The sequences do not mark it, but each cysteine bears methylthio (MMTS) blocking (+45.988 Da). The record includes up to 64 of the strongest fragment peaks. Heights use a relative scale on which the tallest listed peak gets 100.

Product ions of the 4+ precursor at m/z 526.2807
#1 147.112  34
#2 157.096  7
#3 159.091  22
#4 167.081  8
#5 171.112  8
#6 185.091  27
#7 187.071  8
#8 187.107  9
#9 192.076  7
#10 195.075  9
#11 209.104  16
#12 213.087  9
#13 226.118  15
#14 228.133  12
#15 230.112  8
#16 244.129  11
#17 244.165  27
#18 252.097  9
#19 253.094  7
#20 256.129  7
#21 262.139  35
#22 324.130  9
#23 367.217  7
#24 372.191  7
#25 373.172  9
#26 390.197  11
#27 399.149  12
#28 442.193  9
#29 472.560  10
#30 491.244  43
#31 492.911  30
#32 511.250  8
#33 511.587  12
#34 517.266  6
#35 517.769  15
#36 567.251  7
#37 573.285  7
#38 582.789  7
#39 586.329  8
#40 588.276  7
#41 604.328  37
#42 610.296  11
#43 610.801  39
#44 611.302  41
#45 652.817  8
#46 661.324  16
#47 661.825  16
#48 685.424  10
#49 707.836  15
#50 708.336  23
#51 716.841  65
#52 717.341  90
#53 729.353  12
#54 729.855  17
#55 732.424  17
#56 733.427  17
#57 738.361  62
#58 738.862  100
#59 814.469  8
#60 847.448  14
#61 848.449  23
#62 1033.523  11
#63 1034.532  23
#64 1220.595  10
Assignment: AHDVGSLDKDHIEVTQLPK [90%]
Modifications: none
Mass error: +6.3 ppm
Intensity explained: 10%
Backbone bonds with an ion: 8 of 18
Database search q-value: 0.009
Source protein: Protein transport protein DSL1 (DSL1, P53847)
Residues: 479-497
Order not fixed by the main ion series: A1-H2, V4-S6, L7-H11, V14-L17
Annotated peaks:
147.112 → y1
209.104 → b2
244.165 → y2
324.130 → b3
567.251 → b6
588.276 → b11^2+
685.424 → y6
814.469 → y7

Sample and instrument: The sample comes from Saccharomyces cerevisiae. Experimental condition: material: whole cell lysate, affinity pulldown eluate; medium: YPD; time: mid-exponential phase. Digest: trypsin. Instrument = Q Exactive.